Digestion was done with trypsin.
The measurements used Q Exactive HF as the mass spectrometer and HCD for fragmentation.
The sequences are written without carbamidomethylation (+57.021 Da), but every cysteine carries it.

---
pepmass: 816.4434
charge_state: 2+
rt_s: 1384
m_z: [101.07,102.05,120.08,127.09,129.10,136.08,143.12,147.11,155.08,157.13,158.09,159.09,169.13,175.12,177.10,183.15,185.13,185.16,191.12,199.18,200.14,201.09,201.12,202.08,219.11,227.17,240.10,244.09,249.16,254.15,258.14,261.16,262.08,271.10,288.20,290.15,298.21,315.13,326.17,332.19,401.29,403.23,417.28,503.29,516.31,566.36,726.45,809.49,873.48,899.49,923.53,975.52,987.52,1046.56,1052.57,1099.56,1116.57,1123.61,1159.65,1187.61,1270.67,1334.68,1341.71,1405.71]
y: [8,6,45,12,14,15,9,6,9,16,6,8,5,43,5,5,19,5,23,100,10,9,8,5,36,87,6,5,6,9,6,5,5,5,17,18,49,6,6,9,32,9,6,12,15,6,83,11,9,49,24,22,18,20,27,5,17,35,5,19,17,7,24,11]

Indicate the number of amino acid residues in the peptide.
Residues: 14.

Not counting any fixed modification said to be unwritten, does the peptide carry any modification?
Yes, the peptide is modified: oxidation on M8.

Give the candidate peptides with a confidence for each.
LIAFAENM[Oxidation]PIDILR
Chance of being right: 0.99

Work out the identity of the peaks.
175.12 = y1 +R, 288.20 = y2 +L, 401.29 = y3 +I, 726.45 = y6 +PID, 873.48 = y7 +M[Oxidation], 987.52 = y8 +N, 1187.61 = y10 +AE, 1334.68 = y11 +F, 1405.71 = y12 +A, 227.17 = b2 +LI, 298.21 = b3 +A, 516.31 = b5 +FA, 1116.57 = b10, 158.09 = y1-NH3, 809.49 = y7-CH4SO, 923.53 = y8-CH4SO, 1052.57 = y9-CH4SO, 1123.61 = y10-CH4SO, 1270.67 = y11-CH4SO, 1341.71 = y12-CH4SO, 199.18 = a2, 157.13 = IA-CO internal, 185.13 = IA internal, 191.12 = AF-CO internal, 201.09 = AE internal, 219.11 = AF internal, 244.09 = EN internal, 262.08 = NM[Oxidation] internal, 290.15 = AFA internal, 315.13 = AEN internal, 326.17 = PID internal, 332.19 = IAF internal, 403.23 = IAFA internal, 102.05 = E immonium, 120.08 = F immonium